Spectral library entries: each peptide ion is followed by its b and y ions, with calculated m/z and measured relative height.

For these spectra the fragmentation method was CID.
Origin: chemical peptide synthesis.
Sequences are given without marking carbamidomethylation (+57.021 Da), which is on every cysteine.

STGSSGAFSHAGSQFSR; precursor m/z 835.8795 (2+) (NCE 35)
262.1510:3 [y2] 333.1405:1 [b4] 409.2194:9 [y3] 420.1725:4 [b5] 445.2174:5 [y8++] 460.1989:2 [b10++]
477.1940:3 [b6] 488.7334:4 [y9++] 524.2281:1 [b12++] 537.2780:11 [y4] 548.2311:1 [b7] 562.2676:4 [y10++]
597.7861:3 [y11++] 624.3100:20 [y5] 626.2969:16 [y12++] 631.7734:2 [b14++] 669.8129:43 [y13++] 681.3315:100 [y6]
695.2995:8 [b8] 705.3077:3 [b15++] 713.3289:20 [y14++] 741.8397:56 [y15++] 748.8237:2 [b16++] 752.3686:77 [y7]
782.3315:10 [b9] 792.3635:8 [y16++] 889.4275:73 [y8] 919.3904:28 [b10] 976.4595:90 [y9] 990.4276:51 [b11]
1047.4490:11 [b12] 1123.5280:72 [y10] 1134.4811:7 [b13] 1194.5651:14 [y11] 1251.5865:28 [y12] 1262.5397:9 [b14]
1338.6185:9 [y13] 1409.6080:7 [b15] 1425.6505:1 [y14] 1482.6720:2 [y15] 1496.6400:4 [b16]

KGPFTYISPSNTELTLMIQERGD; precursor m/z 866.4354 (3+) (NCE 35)
266.1499:1 [b5++] 283.1765:1 [b3] 347.1674:11 [y3] 359.1799:1 [y6++] 404.2236:1 [b7++] 430.2449:1 [b4]
476.2100:31 [y4] 481.2422:1 [y8++] 496.2660:1 [b9++] 531.2925:5 [b5] 588.3081:7 [y10++] 596.8035:2 [b11++]
604.2686:52 [y5] 647.3273:9 [b12++] 694.3559:14 [b6] 703.3532:17 [y12++] 711.8486:18 [b13++] 717.3526:57 [y6]
760.3747:5 [y13++] 768.3907:31 [b14++] 807.4399:35 [b7] 818.9145:43 [b15++] 848.3931:88 [y7] 852.4171:16 [y15++]
875.4565:31 [b16++] 894.4720:25 [b8] 940.9767:86 [b17++] 952.4751:2 [y17++] 961.4772:23 [y8] 991.5247:1 [b9]
997.5188:100 [b18++] 1061.5481:62 [b19++] 1062.5248:56 [y9] 1078.5568:2 [b10] 1084.5306:1 [y19++] 1126.0693:48 [b20++]
1175.6089:8 [y10] 1192.5997:2 [b11] 1204.1200:44 [b21++] 1206.5912:5 [y21++] 1232.6306:1 [b22++] 1235.1019:2 [y22++]
1293.6473:2 [b12] 1304.6515:1 [y11] 1405.6991:1 [y12] 1422.6899:4 [b13] 1519.7421:1 [y13] 1535.7740:2 [b14]
1636.8217:1 [b15] 1749.9058:1 [b16] 1994.0303:1 [b18]

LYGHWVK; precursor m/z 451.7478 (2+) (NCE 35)
147.1128:3 [y1] 246.1812:2 [y2] 277.1547:14 [b2] 285.1634:1 [y4++] 313.6741:5 [y5++] 329.1608:1 [b5++]
334.1761:2 [b3] 378.6950:1 [b6++] 395.2057:17 [y6++] 432.2605:6 [y3] 471.2350:3 [b4] 569.3195:4 [y4]
626.3409:100 [y5] 657.3143:3 [b5] 756.3828:16 [b6] 789.4042:17 [y6]

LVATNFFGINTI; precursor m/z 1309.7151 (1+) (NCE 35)
385.2445:1 [b4] 460.2766:1 [y4] 499.2875:4 [b5] 517.2980:2 [y5] 646.3559:16 [b6] 664.3665:25 [y6]
793.4243:32 [b7] 811.4349:16 [y7] 850.4457:15 [b8] 925.4778:9 [y8] 963.5298:100 [b9] 1026.5255:14 [y9]
1077.5728:46 [b10] 1097.5626:23 [y10] 1178.6205:80 [b11] 1196.6310:2 [y11]

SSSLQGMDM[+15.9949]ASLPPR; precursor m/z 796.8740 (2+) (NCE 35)
262.1034:1 [b3] 272.1717:2 [y2] 369.2245:100 [y3] 375.1874:2 [b4] 394.2102:1 [y7++] 482.3085:8 [y4]
503.2460:4 [b5] 517.2439:1 [y9++] 560.2675:2 [b6] 569.3406:6 [y5] 609.7839:4 [y11++] 640.3777:5 [y6]
666.3259:5 [y12++] 691.3079:2 [b7] 709.8420:6 [y13++] 753.3580:5 [y14++] 787.4131:47 [y7] 806.3349:4 [b8]
902.4400:7 [y8] 953.3703:3 [b9] 1024.4073:5 [b10] 1033.4805:3 [y9] 1090.5020:17 [y10] 1111.4395:5 [b11]
1218.5605:3 [y11] 1224.5236:89 [b12] 1321.5763:2 [b13] 1331.6447:1 [y12] 1418.6290:2 [b14] 1418.6766:2 [y13]
1505.7086:1 [y14]

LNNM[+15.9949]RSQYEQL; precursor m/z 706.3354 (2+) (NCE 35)
228.1343:2 [b2] 260.1605:8 [y2] 342.1772:1 [b3] 366.6765:1 [b6++] 389.2031:4 [y3] 430.7058:1 [b7++]
462.2327:1 [y7++] 489.2126:2 [b4] 512.2375:3 [b8++] 552.2664:9 [y4] 576.7587:17 [b9++] 592.7719:5 [y9++]
640.7880:100 [b10++] 645.3137:8 [b5] 649.7933:5 [y10++] 680.3250:7 [y5] 732.3458:5 [b6] 767.3570:3 [y6]
860.4043:28 [b7] 923.4581:4 [y7] 1023.4677:27 [b8] 1070.4935:2 [y8] 1152.5103:34 [b9] 1184.5365:4 [y9]
1280.5688:1 [b10] 1298.5793:1 [y10]

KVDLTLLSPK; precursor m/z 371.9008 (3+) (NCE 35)
147.1128:4 [y1] 166.1024:1 [y3++] 172.1024:1 [b3++] 222.6445:25 [y4++] 228.1707:1 [b2] 244.1656:7 [y2]
279.1683:81 [b5++] 279.1865:81 [y5++] 329.7103:7 [y6++] 331.1976:48 [y3] 335.7103:31 [b6++] 343.1976:9 [b3]
392.2524:37 [b7++] 435.7684:5 [b8++] 444.2816:100 [y4] 456.2816:20 [b4] 484.2948:3 [b9++] 493.3000:3 [y9++]
557.3293:81 [b5] 557.3657:81 [y5] 658.4134:1 [y6] 670.4134:28 [b6] 771.4974:1 [y7] 783.4974:1 [b7]

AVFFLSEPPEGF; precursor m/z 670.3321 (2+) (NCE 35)
223.1077:2 [y2] 318.1812:3 [b3] 352.1503:1 [y3] 449.2031:3 [y4] 465.2496:8 [b4] 546.2559:99 [y5]
578.3337:63 [b5] 675.2985:1 [y6] 762.3304:100 [y7] 794.4083:55 [b7] 875.4146:11 [y8] 891.4611:1 [b8]
988.5139:1 [b9] 1022.4829:3 [y9] 1117.5564:7 [b10] 1169.5514:1 [y10] 1174.5779:2 [b11] 1268.6198:1 [y11]

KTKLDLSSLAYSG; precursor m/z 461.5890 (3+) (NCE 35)
163.0713:12 [y2] 230.1499:1 [b2] 236.1681:1 [b4++] 293.6816:2 [b5++] 326.1347:9 [y3] 350.2236:1 [b6++]
358.2449:1 [b3] 393.7396:2 [b7++] 397.1718:1 [y4] 471.3289:1 [b4] 493.7977:6 [b9++] 510.2558:1 [y5]
529.3162:44 [b10++] 577.3086:1 [y11++] 586.3559:1 [b5] 597.2878:6 [y6] 610.8479:100 [b11++] 627.8325:1 [y12++]
654.3639:59 [b12++] 684.3199:1 [y7] 699.4399:12 [b6] 786.4720:1 [b7] 797.4039:1 [y8] 873.5040:1 [b8]
912.4309:1 [y9] 1057.6252:1 [b10]

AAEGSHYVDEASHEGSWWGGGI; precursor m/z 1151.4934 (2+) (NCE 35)
329.1456:1 [b4] 416.1776:1 [b5] 489.2456:27 [y5] 553.2365:19 [b6] 565.7411:1 [b11++] 586.7596:1 [y11++]
609.2571:1 [b12++] 622.2782:1 [y12++] 675.3250:13 [y6] 677.7866:3 [b13++] 686.7994:2 [y13++] 716.2998:46 [b7]
742.3079:11 [b14++] 744.3129:3 [y14++] 762.3569:6 [y7] 770.8186:10 [b15++] 814.3346:10 [b16++] 815.3682:55 [b8]
819.3784:12 [y8] 930.3952:100 [b9] 943.9083:14 [y17++] 948.4210:22 [y9] 1059.4377:49 [b10] 1080.4563:12 [y20++]
1085.9462:88 [b21++] 1115.9749:5 [y21++] 1130.4749:42 [b11] 1172.5120:42 [y11] 1217.5070:25 [b12] 1243.5491:43 [y12]
1354.5658:61 [b13] 1372.5917:69 [y13] 1483.6084:63 [b14] 1487.6187:70 [y14] 1540.6299:21 [b15] 1586.6870:49 [y15]
1627.6619:19 [b16] 1749.7504:38 [y16] 1813.7412:36 [b17] 1886.8092:7 [y17] 1973.8413:1 [y18] 1999.8206:1 [b18]